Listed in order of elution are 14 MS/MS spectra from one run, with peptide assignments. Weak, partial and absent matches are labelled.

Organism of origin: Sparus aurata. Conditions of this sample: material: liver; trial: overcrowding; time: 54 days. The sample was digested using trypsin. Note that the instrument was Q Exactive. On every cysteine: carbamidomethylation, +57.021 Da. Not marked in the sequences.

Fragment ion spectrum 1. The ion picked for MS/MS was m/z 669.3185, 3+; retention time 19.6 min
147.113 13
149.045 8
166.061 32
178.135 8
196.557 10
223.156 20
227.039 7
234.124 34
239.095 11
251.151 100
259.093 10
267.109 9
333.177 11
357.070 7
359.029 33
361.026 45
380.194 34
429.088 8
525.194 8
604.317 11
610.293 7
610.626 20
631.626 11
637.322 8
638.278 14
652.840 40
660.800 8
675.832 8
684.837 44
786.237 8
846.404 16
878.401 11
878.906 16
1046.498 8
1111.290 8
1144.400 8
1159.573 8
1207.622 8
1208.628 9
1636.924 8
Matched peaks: 147.113 y1 +K, 333.177 y3 +GE, 1046.498 y10, 684.837 y13²⁺ +PPQ, 878.401 y16²⁺ +EEE, 631.626 y17³⁺ +H, 251.151 b2 +LH, 380.194 b3 +E, 638.278 b5 +EE, 1207.622 y12-CH4SO, 652.840 y13-CH4SO²⁺, 675.832 y13-H2O²⁺, 846.404 y16-CH4SO²⁺, 223.156 a2, 525.194 int(HEEE), 878.906 y16²⁺+i, 1208.628 y12-CH4SO+i
Proposed peptide: LHEEEPPQNM[+15.9949]RPGAAGEK
Chance of being right: 90%
PTMs: oxidation on M10; Molecular formula: C83H132N26O30S; Error: +0.7 ppm; Observed mass: 2004.934 Da; Residues the ladder does not order: P6-Q8, N9-A15, G16-E17

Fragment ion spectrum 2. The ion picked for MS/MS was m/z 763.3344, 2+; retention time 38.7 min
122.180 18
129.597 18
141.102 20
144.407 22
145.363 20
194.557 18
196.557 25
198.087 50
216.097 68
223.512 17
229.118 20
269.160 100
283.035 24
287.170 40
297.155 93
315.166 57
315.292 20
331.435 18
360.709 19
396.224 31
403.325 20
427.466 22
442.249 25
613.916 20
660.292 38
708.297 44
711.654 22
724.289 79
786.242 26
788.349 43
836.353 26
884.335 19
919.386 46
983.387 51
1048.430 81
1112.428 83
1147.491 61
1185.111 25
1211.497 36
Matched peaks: 708.297 y6, 836.353 y7 +Q, 983.387 y8 +M[+15.9949], 1112.428 y9 +E, 1211.497 y10 +V, 216.097 b3 +AGS, 315.166 b4 +V, 919.386 y8-CH4SO, 1048.430 y9-CH4SO, 198.087 b3-H2O, 297.155 b4-H2O, 396.224 b5-H2O, 287.170 a4
Proposed peptide: AGSVVEM[+15.9949]QGDEMTR
Chance of being right: 85%
PTMs: oxidation on M7; Molecular formula: C59H100N18O25S2; Error: -0.4 ppm; Observed mass: 1524.654 Da; Residues the ladder does not order: A1-S3, G9-R14

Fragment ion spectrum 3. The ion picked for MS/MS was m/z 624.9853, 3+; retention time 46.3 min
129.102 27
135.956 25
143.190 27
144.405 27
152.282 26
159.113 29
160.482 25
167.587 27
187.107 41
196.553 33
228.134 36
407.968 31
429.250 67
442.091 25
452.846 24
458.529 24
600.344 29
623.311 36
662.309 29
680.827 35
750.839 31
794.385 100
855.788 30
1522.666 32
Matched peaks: 600.344 y6, 429.250 y8²⁺ +TR, 623.311 y12²⁺, 680.827 y13²⁺ +D, 794.385 y16²⁺ +GAV, 187.107 b2 +VS, 159.113 a2, 228.134 int(VGA)
Proposed peptide: VSVGAVDSEGDTRPSALGR
Chance of being right: 90%
PTMs: none; Molecular formula: C76H129N25O30; Error: +0.2 ppm; Observed mass: 1871.934 Da; Residues the ladder does not order: V1-S2, G4-V6, S8-D11, T12-R13, P14-R19

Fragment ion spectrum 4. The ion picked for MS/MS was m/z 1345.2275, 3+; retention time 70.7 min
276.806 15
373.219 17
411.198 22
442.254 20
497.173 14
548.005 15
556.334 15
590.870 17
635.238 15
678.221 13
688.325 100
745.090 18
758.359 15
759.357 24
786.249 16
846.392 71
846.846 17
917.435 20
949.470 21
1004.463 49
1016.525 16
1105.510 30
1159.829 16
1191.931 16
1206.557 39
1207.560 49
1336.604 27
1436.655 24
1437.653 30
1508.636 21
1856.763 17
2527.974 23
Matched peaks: 688.325 y6, 759.357 y7 +A, 846.392 y8 +S, 917.435 y9 +A, 1004.463 y10 +S, 1105.510 y11 +T, 1206.557 y12 +T, 1436.655 y14 +TE, 411.198 b4, 949.470 b10, 1207.560 b12 +EE, 1508.636 b15 +GED, 1856.763 b36-H2O²⁺, 1437.653 y14+i
Proposed peptide: SSHVPSSGPIEEGEDEEEDEEEEATETTSASAPAESER
Chance of being right: 90%
PTMs: none; Molecular formula: C160H245N43O79; Error: +3.2 ppm; Observed mass: 4032.661 Da; Residues the ladder does not order: S1-V4, P5-I10, G13-D15, E16-A24, T25-E26, P33-R38

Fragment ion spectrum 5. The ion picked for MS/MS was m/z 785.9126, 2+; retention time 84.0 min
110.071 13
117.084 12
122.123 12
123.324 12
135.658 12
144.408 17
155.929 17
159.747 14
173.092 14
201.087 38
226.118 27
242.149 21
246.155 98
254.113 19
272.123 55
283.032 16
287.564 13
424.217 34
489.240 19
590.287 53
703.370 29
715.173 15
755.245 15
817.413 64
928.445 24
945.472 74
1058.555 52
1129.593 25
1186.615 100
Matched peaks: 246.155 y2 +AR, 489.240 y5 +AGD, 590.287 y6 +T, 703.370 y7 +I, 817.413 y8 +N, 945.472 y9 +Q, 1058.555 y10 +L, 1129.593 y11 +A, 1186.615 y12 +G, 201.087 b2 +EA, 272.123 b3 +A, 928.445 y9-NH3, 254.113 b3-H2O, 424.217 b5-H2O, 173.092 a2, 242.149 int(LQ)
Proposed peptide: EAAIGALQNITAGDAR
Chance of being right: 99%
PTMs: none; Molecular formula: C65H111N21O24; Error: -0.3 ppm; Observed mass: 1569.811 Da; Residues the ladder does not order: E1-A2, A12-D14, A15-R16

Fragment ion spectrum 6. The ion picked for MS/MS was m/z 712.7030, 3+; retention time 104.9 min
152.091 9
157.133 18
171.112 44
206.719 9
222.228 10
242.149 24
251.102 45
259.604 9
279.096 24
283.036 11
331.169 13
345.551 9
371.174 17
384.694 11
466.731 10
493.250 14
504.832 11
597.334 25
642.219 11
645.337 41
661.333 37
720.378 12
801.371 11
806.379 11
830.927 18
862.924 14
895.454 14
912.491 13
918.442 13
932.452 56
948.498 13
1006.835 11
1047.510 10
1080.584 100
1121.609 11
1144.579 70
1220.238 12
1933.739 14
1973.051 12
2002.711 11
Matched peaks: 661.333 y5, 331.169 y5²⁺, 1144.579 y10, 806.379 y14²⁺, 862.924 y15²⁺ +L, 171.112 b2 +VA, 597.334 y5-CH4SO, 912.491 y8-CH4SO, 1080.584 y10-CH4SO, 830.927 y15-CH4SO²⁺, 918.442 y16-NH3²⁺, 371.174 int(PAMA)
Proposed peptide: VAIQLNDTHPAMAIPELM[+15.9949]R
Chance of being right: 75%
Not ruled out: VAIQLNDTHPAM[+15.9949]AIPELMR (prob. 15%)
The fragments leave the site open.
Observed mass: 2135.087 Da

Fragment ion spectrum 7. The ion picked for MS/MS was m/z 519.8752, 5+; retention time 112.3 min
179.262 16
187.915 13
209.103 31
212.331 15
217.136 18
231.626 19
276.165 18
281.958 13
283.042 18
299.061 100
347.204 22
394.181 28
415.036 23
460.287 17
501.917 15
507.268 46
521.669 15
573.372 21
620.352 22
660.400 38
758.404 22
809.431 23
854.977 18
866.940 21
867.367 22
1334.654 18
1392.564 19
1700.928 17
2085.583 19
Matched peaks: 276.165 y2 +TR, 347.204 y3 +A, 460.287 y4 +L, 573.372 y5 +L, 660.400 y6 +S, 758.404 y13²⁺, 209.103 b2 +AH, 394.181 b4 +QG, 507.268 b5 +L, 620.352 b6 +L
Proposed peptide: AHQGLLLMDTTFRDAHQSLLATR
Chance of being right: 90%
PTMs: none; Molecular formula: C112H183N35O34S; Error: +0.3 ppm; Observed mass: 2594.340 Da; Residues the ladder does not order: A1-H2, Q3-G4, L7-T10, T11-Q17, T22-R23

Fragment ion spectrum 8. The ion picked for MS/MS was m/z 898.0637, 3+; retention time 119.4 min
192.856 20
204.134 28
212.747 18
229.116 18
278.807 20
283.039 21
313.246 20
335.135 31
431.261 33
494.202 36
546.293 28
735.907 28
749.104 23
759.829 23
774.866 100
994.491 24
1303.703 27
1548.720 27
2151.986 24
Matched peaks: 204.134 y2 +GK, 431.261 y4 +LN, 546.293 y5 +D, 994.491 y9, 1548.720 y14, 774.866 y14²⁺, 335.135 b3 +NGY, 229.116 int(VE)
Proposed peptide: NGYGFVEFDDPRDADDAVYDLNGK
Chance of being right: 90%
PTMs: none; Molecular formula: C118H166N30O43; Error: -1.2 ppm; Observed mass: 2691.169 Da; Residues the ladder does not order: N1-Y3, G4-D10, P11-D15, D16-Y19, L21-N22, G23-K24

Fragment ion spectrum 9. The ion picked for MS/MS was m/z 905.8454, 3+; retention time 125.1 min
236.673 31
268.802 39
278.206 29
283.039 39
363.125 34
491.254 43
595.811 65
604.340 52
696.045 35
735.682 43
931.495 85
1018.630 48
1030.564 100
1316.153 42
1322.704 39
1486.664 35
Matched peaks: 491.254 y4, 604.340 y5 +L, 931.495 y9, 1030.564 y10 +V, 1018.630 b10
Proposed peptide: VIIPPGSILQPSQNAAVVGGNVLTSQR
Chance of being right: 60%
Observed mass: 2714.514 Da

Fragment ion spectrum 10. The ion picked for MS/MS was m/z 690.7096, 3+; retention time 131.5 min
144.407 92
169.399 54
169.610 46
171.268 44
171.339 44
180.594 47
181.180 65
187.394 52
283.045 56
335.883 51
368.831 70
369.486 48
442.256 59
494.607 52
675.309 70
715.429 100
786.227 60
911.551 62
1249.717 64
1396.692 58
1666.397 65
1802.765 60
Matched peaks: 715.429 y7, 911.551 y9 +PV, 675.309 b6
Proposed peptide: HPDEPVLLEEPVIAALAEK
Chance of being right: 60%
Observed mass: 2069.107 Da

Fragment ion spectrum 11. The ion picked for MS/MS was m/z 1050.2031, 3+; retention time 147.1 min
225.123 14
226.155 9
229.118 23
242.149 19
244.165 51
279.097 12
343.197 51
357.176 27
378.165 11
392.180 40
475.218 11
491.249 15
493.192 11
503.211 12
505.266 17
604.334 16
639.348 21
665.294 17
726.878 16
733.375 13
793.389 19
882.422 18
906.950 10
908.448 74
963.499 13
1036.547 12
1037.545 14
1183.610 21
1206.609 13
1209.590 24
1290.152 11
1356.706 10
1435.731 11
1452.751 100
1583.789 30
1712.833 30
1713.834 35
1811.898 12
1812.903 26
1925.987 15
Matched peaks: 244.165 y2 +PK, 639.348 y5 +TFF, 908.448 y8 +PGD, 1036.547 y9 +K, 1183.610 y10 +F, 1452.751 y13 +PTA, 726.878 y13²⁺, 1583.789 y14 +M, 1712.833 y15 +E, 1811.898 y16 +V, 343.197 b3 +TLQ, 226.155 y2-H2O, 793.389 y7-H2O, 1435.731 y13-NH3, 1206.609 b10-H2O, 229.118 int(LD), 242.149 int(LQ), 279.097 int(DY), 357.176 int(QLD), 378.165 int(DYV), 392.180 int(LDY), 491.249 int(LDYV), 493.192 int(DYVD), 505.266 int(DLYI), 665.294 int(PGDTFF), 1037.545 y9+i, 1713.834 y15+i, 1812.903 y16+i
Proposed peptide: TLQLDYVDLYIVEMPTAFKPGDTFFPK
Chance of being right: 90%
PTMs: none; Molecular formula: C150H222N30O42S; Error: -0.1 ppm; Observed mass: 3147.587 Da; Residues the ladder does not order: T1-Q3, L4-I11, P15-A17, P20-D22, T23-F25, P26-K27

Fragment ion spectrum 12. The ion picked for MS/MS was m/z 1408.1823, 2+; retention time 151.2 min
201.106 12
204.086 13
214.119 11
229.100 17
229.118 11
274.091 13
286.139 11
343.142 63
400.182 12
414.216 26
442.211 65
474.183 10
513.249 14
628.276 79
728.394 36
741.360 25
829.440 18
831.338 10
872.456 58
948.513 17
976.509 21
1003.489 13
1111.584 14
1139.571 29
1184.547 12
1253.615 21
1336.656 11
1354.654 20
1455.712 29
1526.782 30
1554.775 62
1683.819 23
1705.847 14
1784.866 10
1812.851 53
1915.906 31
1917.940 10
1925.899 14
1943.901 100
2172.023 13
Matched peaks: 872.456 y8, 1003.489 y9 +M, 728.394 b6, 829.440 b7 +T, 976.509 b8 +F, 1139.571 b9 +Y, 1253.615 b10 +N, 1354.654 b11 +T, 1455.712 b12 +T, 1554.775 b13 +V, 1683.819 b14 +E, 1812.851 b15 +E, 1943.901 b16 +M, 1336.656 b11-H2O, 1925.899 b16-H2O, 1184.547 b20-NH3²⁺, 948.513 a8, 1526.782 a13, 1784.866 a15, 1915.906 a16, 201.106 int(MP-CO), 214.119 int(NV), 229.100 int(MP), 229.118 int(DI), 286.139 int(VAD), 343.142 int(PMN), 400.182 int(NVAD), 442.211 int(PMNV), 474.183 int(MPMN), 513.249 int(PMNVA), 628.276 int(PMNVAD)
Proposed peptide: TLRDIETFYNTTVEEMPMNVADLL
Chance of being right: 99%
PTMs: none; Molecular formula: C123H195N29O42S2; Error: +1.6 ppm; Observed mass: 2814.350 Da; Residues the ladder does not order: T1-E6, P17-L24

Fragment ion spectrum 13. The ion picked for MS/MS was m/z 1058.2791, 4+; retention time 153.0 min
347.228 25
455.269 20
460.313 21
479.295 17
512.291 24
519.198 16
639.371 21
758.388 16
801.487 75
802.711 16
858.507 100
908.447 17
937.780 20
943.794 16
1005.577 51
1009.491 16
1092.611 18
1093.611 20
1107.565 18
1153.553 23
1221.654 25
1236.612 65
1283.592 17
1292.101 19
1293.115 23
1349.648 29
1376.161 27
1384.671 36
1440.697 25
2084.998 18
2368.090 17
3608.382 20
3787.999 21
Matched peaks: 347.228 y3 +ISK, 460.313 y4 +I, 801.487 y7 +PIM, 858.507 y8 +G, 1005.577 y9 +F, 1092.611 y10 +S, 1221.654 y11 +E, 512.291 b4, 1107.565 b9, 1236.612 b10 +E, 1292.101 b22²⁺, 1440.697 b25²⁺ +IAI, 758.388 b13-H2O²⁺, 1283.592 b22-NH3²⁺, 455.269 int(PIMI), 1093.611 y10+i
Proposed peptide: QVQRPGFFFEPTVFTDVGDHMFIAIEESFGPIMIISK
Chance of being right: 90%
PTMs: none; Molecular formula: C198H293N45O54S2; Error: -3.1 ppm; Observed mass: 4229.087 Da; Residues the ladder does not order: Q1-R4, P5-F9, P11-F22, I23-I25, P31-M33, I35-K37

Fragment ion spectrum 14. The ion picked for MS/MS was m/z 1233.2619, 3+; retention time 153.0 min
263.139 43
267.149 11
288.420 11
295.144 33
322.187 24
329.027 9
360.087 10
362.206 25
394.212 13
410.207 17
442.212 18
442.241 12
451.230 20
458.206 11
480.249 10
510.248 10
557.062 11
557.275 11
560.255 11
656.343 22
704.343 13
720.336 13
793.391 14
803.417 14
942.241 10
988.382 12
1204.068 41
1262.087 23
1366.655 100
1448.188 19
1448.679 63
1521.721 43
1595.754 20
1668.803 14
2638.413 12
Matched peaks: 322.187 y2 +FR, 451.230 y3 +E, 793.391 y6 +RAD, 1204.068 y20²⁺, 1366.655 y23²⁺ +PLD, 1448.188 y24²⁺ +Y, 1521.721 y25²⁺ +F, 1668.803 y27²⁺ +FF, 263.139 b2 +YV, 362.206 b3 +V, 656.343 b5 +FF, 803.417 b6 +F, 267.149 int(FF-CO), 295.144 int(FF), 394.212 int(VFF), 442.212 int(FFF), 458.206 int(FFY), 1448.679 y24²⁺+i
Proposed peptide: YVVFFFYPLDFTFVCPTEIVAFSDRADEFR
Chance of being right: 90%
PTMs: only the fixed ones; Molecular formula: C179H245N37O47S; Error: -0.0 ppm; Observed mass: 3696.764 Da; Residues the ladder does not order: Y1-V2, P8-D10, F11-D24, R25-D27, F29-R30